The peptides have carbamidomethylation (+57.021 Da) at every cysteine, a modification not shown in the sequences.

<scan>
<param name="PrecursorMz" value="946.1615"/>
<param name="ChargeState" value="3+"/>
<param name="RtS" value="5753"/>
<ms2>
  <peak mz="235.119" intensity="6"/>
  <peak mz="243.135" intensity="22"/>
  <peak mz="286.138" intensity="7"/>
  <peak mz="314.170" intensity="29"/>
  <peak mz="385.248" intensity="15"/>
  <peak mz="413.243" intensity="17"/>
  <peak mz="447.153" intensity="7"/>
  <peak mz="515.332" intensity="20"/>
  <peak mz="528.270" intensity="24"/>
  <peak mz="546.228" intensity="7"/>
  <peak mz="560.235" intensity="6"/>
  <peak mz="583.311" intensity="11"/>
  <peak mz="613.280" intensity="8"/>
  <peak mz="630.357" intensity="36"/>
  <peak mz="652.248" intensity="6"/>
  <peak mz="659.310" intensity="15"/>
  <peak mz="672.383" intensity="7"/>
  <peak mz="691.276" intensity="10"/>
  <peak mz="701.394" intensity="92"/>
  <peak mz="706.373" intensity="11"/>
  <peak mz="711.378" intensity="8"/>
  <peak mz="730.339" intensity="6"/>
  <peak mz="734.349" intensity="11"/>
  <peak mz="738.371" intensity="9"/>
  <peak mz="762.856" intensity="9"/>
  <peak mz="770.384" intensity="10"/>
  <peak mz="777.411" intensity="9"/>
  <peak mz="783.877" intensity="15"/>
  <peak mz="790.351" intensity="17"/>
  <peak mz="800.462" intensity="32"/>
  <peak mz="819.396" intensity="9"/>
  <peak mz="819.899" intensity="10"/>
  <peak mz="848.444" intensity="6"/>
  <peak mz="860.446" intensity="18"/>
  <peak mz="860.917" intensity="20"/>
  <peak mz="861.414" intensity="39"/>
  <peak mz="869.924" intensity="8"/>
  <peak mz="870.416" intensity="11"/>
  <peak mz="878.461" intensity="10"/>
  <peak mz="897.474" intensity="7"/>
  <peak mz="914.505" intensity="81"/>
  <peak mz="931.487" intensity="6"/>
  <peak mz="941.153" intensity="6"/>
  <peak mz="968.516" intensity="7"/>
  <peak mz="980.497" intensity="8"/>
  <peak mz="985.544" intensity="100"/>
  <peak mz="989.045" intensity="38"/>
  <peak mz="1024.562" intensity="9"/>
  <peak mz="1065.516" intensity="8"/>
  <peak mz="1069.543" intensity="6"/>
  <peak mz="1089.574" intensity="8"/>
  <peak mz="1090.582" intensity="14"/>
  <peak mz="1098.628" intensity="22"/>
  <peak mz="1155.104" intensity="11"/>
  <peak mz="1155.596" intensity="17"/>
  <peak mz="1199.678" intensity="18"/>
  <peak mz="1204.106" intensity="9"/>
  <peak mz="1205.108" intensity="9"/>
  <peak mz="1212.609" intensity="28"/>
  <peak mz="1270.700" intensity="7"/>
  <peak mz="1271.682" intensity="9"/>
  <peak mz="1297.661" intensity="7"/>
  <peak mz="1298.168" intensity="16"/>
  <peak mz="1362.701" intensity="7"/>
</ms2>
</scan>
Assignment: IEAVDMM(ox)APHLVCVAAIAKVADNLIR, 0.80; or IEAVDM(ox)MAPHLVCVAAIAKVADNLIR, 0.10
Fragment matches, assuming the first:
243.135 → b2
286.138 → int(AVD)
314.170 → b3
385.248 → a4
413.243 → b4
515.332 → y4
528.270 → b5
630.357 → y5
659.310 → b6
701.394 → y6
706.373 → int(PHLVCV)
800.462 → y7
1155.104 → y21++
1155.596 → y21++ isotope
1204.106 → y22-NH3++
1212.609 → y22++
1297.661 → y24++
1298.168 → y24++ isotope

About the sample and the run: Sample origin: Adineta vaga. Sample details: material: whole animal soluble protein extract. Digestion of the proteins employed trypsin. Instrument of acquisition: timsTOF Pro.